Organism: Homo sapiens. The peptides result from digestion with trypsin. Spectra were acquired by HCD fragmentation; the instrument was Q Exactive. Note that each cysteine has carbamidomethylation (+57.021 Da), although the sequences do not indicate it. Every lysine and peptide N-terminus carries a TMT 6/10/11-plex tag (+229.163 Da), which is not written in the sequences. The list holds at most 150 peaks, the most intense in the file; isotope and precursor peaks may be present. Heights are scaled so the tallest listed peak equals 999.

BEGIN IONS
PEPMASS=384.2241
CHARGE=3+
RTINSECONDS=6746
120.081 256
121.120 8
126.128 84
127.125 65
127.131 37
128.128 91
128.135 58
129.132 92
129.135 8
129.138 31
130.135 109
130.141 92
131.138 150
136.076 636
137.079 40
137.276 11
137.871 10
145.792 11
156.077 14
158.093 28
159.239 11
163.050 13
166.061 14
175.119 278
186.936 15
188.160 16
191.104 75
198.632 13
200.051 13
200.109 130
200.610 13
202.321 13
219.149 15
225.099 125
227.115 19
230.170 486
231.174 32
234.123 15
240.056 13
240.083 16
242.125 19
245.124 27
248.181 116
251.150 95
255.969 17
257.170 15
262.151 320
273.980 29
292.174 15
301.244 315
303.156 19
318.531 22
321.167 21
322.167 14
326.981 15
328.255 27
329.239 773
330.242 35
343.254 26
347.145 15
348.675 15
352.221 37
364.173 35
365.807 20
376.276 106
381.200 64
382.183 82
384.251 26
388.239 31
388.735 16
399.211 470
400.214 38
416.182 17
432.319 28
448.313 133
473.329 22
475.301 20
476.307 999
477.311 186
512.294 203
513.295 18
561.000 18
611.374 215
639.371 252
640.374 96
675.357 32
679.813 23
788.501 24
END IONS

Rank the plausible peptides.
VFYLHSR
P(correct): 99%
Alternatives: none close

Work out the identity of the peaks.
175.119: y1, 262.151: y2, 399.211: y3, 200.109: y3 2+, 512.294: y4, 675.357: y5, 329.239: b1, 476.307: b2, 639.371: b3, 158.093: y1-NH3, 245.124: y2-NH3, 381.200: y3-H2O, 382.183: y3-NH3, 191.104: y3-H2O 2+, 301.244: a1, 448.313: a2, 611.374: a3, 225.099: internal-HS, 251.150: internal-LH, 120.081: imm F, 136.076: imm Y, 230.170: cleaved tag, 126.128: reporter, 127.125: reporter, 127.131: reporter, 128.128: reporter, 128.135: reporter, 129.132: reporter, 129.135: reporter, 129.138: reporter, 130.135: reporter, 130.141: reporter, 131.138: reporter, 137.079: imm Y isotope, 200.610: y3 2+ isotope, 231.174: cleaved tag isotope, 330.242: b1 isotope, 400.214: y3 isotope, 477.311: b2 isotope, 513.295: y4 isotope, 640.374: b3 isotope

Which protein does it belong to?
ATP synthase F(1) complex subunit alpha, mitochondrial (ATP5F1A, P25705), residues 341 to 347.

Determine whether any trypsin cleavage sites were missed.
None present.

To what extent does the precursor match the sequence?
Calculation gives m/z 384.2239, hence an error of +0.6 ppm.